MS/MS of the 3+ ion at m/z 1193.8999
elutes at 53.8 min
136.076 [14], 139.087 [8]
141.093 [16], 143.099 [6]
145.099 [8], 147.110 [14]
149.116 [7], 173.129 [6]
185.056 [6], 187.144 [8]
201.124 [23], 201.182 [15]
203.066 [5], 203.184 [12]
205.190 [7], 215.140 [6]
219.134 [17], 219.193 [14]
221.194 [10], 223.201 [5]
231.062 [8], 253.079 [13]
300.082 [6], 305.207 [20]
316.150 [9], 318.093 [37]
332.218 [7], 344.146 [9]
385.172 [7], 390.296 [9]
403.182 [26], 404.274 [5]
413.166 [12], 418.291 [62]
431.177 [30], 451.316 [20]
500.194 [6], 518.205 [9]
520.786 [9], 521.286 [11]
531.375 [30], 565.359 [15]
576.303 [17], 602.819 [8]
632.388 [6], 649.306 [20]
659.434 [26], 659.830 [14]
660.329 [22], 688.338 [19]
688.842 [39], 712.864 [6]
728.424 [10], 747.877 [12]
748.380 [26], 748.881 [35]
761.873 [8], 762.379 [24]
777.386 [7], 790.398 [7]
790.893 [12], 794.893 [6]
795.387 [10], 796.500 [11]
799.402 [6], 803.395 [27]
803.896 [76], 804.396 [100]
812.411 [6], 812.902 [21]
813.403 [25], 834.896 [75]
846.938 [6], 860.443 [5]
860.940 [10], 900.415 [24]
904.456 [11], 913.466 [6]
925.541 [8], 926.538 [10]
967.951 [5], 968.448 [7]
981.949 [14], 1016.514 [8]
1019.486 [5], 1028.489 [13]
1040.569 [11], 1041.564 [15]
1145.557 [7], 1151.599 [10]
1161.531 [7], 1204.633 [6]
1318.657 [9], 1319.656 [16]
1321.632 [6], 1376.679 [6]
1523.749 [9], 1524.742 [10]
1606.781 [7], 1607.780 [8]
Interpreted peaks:
mz,ion
451.316,y1 +K(itraq8)
565.359,y2 +N
728.424,y3 +Y
1016.514,y5 +C(cam)Q
1145.557,y6 +E
1151.599,b7
576.303,b7 2+
712.864,b9 2+ +LC(cam)
777.386,b10 2+ +E
834.896,b11 2+ +D
900.415,b12 2+ +M
981.949,b13 2+ +Y
1161.531,b16 2+ +IMD
136.076,imm(Y)
Candidate: (itraq8)-IREEGFDLC(cam)EDMYIMDIEC(cam)QYNK(itraq8) (prob. 99%)
Elemental formula: C140[13C]14H239N37[15N]2O50S4
Monoisotopic mass: 3578.6651 Da
Error: +3.6 ppm
Share of listed intensity explained: 15%
Cleavages seen: 12 of 22
From protein: Putative hemocytin (C7M84_019118, A0A3R7P7D5)
Residues: 757-779
Organism: Penaeus vannamei
Neutral mass: 3578.678 Da

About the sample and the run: Sampled organism(s): Penaeus vannamei. Hepatopancreas protein extraction, iTRAQ labelling of pooled subgroups (3 per group), LC-MS/MS on a Q Exactive HF. Experimental condition: material: hepatopancreas; treatment: white spot syndrome virus infection; time: 12 h post infection. Proteins were proteolysed with trypsin. The instrument in this experiment was Q Exactive HF.